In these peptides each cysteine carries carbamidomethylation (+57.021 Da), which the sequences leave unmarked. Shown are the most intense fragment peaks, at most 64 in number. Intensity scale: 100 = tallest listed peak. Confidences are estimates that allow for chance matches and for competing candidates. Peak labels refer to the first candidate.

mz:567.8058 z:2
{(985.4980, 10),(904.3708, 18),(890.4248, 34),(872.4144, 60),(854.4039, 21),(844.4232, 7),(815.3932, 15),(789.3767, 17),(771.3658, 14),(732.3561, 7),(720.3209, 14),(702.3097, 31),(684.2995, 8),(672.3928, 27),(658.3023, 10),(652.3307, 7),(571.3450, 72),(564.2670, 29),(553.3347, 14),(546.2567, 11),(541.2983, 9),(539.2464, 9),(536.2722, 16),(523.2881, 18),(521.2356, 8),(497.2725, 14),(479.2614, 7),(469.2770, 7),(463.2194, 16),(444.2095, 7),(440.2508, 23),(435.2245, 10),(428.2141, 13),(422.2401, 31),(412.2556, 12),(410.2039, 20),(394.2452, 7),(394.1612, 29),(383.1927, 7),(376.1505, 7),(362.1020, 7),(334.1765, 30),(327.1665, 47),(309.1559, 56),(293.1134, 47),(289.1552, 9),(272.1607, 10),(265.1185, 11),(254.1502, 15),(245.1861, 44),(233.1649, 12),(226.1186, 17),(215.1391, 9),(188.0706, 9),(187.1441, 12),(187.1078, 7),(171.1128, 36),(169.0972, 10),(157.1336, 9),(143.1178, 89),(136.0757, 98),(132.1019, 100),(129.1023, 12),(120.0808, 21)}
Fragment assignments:
- y1+, 132.1019
- y2+, 245.1861
- y6+, 571.3450
- y7+, 672.3928
- b2+, 171.1128
- b3+, 334.1765
- b4+, 463.2194
- b5+, 564.2670
- b7+, 732.3561
- b8+, 789.3767
- b9+, 890.4248
- y6-H2O+, 553.3347
- b5-H2O+, 546.2567
- b8-H2O+, 771.3658
- b9-H2O+, 872.4144
- b10-H2O+, 985.4980
- a2+, 143.1178
- a4+, 435.2245
- a5+, 536.2722
- int(PA), 169.0972
- int(TI-CO), 187.1441
- int(TI), 215.1391
- int(PAG), 226.1186
- int(GTI-H2O), 254.1502
- int(YE-CO), 265.1185
- int(GTI), 272.1607
- int(YE), 293.1134
- int(TPAG), 327.1665
- int(YET-H2O), 376.1505
- int(YET), 394.1612
- int(PAGTI), 440.2508
- Imm-Y, 136.0757
ID: GIYETPAGTIL [very strong, 99%]
Modifications: none
Molecular formula: C52H83N11O17
Theoretical neutral mass: 1133.5968 Da
Error: +0.2 ppm
Bonds covered: 8 of 10
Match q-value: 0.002
Taxon: Homo sapiens
Measured neutral mass: 1133.597 Da

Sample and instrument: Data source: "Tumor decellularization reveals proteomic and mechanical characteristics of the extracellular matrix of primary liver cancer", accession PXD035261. Species of origin: Homo sapiens. Protein cleavage by trypsin. Fragmentation by HCD; spectra measured on Orbitrap Fusion Lumos.